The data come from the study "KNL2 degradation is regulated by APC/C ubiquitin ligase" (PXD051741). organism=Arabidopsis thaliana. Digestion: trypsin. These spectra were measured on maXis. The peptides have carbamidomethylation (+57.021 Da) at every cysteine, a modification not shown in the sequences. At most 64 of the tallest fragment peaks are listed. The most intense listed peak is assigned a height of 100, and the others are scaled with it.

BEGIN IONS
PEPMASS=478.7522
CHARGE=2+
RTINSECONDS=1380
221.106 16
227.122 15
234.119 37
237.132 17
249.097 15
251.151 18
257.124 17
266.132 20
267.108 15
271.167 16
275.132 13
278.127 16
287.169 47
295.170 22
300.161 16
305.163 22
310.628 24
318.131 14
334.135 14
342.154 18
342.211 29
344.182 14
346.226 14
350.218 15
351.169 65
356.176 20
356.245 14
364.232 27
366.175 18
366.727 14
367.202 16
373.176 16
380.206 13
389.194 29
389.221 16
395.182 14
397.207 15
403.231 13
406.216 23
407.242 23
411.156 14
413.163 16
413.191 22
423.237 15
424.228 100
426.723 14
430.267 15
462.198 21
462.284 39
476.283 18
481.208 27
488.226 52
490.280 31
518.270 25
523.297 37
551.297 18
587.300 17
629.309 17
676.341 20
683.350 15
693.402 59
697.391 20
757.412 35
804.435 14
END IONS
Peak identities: y3+ +M[Oxidation]GK at 351.169, y4+ +H at 488.226, y5+ +V at 587.300, y7+ +GL at 757.412, b3+ +AQG at 257.124, y3-CH4SO+ at 287.169, y4-CH4SO+ at 424.228, y5-CH4SO+ at 523.297, y6-NH3+ at 683.350, y7-CH4SO+ at 693.402
First choice: AQGLVHM[Oxidation]GK
ID confidence: 55%
Measured neutral mass: 955.490 Da